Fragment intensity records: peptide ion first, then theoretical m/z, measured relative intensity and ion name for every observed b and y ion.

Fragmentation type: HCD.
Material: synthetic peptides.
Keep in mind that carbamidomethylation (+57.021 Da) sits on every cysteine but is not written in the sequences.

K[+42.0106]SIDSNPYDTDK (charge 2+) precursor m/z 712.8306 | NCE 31
147.113	80	y1
258.145	609	b2
262.140	110	y2
363.187	270	y3
371.229	220	b3
478.214	270	y4
486.256	170	b4
573.288	30	b5
641.278	70	y5
687.331	70	b6
738.330	999	y6
852.373	190	y7
939.405	430	y8
1054.432	719	y9
1062.474	10	b9
1167.516	579	y10
1254.548	450	y11

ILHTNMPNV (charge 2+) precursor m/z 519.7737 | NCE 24
118.086	90	y1
232.129	80	y2
329.182	609	y3
355.686	40	b6^2
364.234	40	b3
404.213	120	b7^2
460.222	40	y4
461.234	220	b8^2
465.282	30	b4
579.325	100	b5
675.313	10	y6
710.365	999	b6
807.418	50	b7
812.372	20	y7
921.461	280	b8

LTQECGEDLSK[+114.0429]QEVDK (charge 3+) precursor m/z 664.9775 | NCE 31
147.113	390	y1
215.139	649	b2
262.140	799	y2
343.198	70	b3
361.208	440	y3
430.727	140	y6^2
472.240	190	b4
474.243	350	y7^2
490.251	450	y4
530.785	220	y8^2
618.309	619	y5
632.271	60	b5
652.820	80	y10^2
681.331	240	y11^2
689.292	20	b6
752.341	130	b12^2
761.346	470	y12^2
816.862	350	b13^2
818.335	50	b7
825.867	330	y13^2
860.447	470	y6
889.897	200	y14^2
923.910	20	b15^2
933.362	170	b8
940.421	310	y15^2
947.479	999	y7
1046.446	20	b9
1060.563	250	y8
1133.478	20	b10
1175.590	300	y9
1304.633	60	y10
1361.654	190	y11
1521.685	110	y12
1650.728	30	y13

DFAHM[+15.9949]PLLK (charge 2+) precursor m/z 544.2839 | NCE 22
263.103	333	b2
377.718	333	y6^2
413.236	999	y7^2
486.770	666	y8^2

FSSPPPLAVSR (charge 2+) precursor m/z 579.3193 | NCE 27
175.119	40	y1
235.108	50	b2
262.151	10	y2
321.700	30	y6^2
322.140	10	b3
361.219	20	y3
370.227	200	y7^2
418.753	999	y8^2
419.193	20	b4
432.257	20	y4
462.269	230	y9^2
642.393	170	y6
739.446	320	y7
836.499	230	y8
923.531	100	y9
1010.563	40	y10

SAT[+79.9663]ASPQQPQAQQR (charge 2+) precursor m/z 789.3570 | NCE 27
159.076	20	b2
175.119	30	y1
303.178	30	y2
340.090	60	b3
411.128	40	b4
431.236	60	y3
498.160	180	b5
502.273	70	y4
540.781	519	y9^2
584.297	180	y10^2
630.332	20	y5
727.385	739	y6
851.329	60	b8
855.443	160	y7
983.502	30	y8
1080.554	999	y9
1167.587	200	y10
1238.624	50	y11